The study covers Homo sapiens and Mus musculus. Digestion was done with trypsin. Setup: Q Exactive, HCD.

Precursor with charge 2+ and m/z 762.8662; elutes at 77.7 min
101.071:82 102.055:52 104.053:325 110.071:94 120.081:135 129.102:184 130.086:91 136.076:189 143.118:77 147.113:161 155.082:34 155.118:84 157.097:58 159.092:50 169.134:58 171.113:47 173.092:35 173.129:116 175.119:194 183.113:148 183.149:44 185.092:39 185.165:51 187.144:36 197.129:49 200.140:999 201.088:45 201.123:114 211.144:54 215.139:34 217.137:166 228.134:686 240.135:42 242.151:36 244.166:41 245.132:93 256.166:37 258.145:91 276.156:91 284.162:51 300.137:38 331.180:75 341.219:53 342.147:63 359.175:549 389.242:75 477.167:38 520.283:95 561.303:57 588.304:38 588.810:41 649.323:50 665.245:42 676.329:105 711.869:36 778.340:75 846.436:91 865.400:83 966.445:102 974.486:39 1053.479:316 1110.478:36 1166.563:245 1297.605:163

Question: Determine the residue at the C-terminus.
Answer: K, lysine.

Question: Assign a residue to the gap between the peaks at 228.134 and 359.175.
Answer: Observed 131.041, residue mass 131.040, matched to methionine (M).

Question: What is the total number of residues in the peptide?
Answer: Its length is 13 residues.

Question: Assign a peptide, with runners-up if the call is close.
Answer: NLMLSTSEEMIEK (0.99)

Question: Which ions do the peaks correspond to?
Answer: 102.055: E immonium | 104.053: M immonium | 129.102: y1-H2O+ | 130.086: y1-NH3+ | 147.113: y1+ | 173.129: int. LS-CO | 183.113: int. LS-H2O | 200.140: a2+ | 201.123: int. LS | 217.137: int. LM-CO | 228.134: b2+ | 245.132: int. LM | 258.145: y2-H2O+ | 276.156: y2+ | 331.180: a3+ | 342.147: b3-NH3+ | 359.175: b3+ | 389.242: y3+ | 477.167: int. SEEM | 520.283: y4+ | 649.323: y5+ | 865.400: y7+ | 966.445: y8+ | 1053.479: y9+ | 1166.563: y10+ | 1297.605: y11+

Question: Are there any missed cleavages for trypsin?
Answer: No, none.

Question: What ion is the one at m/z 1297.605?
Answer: m/z 1297.605 is y11+: the last 11 residues (MLSTSEEMIEK), charge 1+.

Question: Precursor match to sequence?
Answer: Error in ppm: -2.2 (calculated m/z 762.8678).